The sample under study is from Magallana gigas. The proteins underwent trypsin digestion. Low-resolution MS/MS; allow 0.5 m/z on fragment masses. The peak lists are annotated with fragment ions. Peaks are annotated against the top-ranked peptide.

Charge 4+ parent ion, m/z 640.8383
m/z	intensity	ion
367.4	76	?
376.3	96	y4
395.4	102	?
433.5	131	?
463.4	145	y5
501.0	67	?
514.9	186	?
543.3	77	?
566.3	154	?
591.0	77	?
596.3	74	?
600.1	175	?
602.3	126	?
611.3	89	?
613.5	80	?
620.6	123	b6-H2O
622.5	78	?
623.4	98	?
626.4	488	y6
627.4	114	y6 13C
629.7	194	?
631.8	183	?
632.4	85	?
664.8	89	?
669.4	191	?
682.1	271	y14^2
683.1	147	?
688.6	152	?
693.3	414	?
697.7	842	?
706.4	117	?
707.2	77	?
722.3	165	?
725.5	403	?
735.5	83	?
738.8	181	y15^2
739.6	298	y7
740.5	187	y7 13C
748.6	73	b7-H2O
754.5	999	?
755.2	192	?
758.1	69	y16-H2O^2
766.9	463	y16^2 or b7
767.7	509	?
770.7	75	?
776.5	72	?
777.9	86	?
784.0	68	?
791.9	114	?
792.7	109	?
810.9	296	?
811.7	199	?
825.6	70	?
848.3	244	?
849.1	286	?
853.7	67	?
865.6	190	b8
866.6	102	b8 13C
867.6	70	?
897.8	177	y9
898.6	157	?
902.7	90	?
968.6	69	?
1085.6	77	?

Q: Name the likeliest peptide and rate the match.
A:
1) LVQTPVQVYGLSGSYASALYSAASK | confident, 99%

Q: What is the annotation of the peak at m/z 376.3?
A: Identity of m/z 376.3: y4 - the last 4 residues (AASK), charge 1+.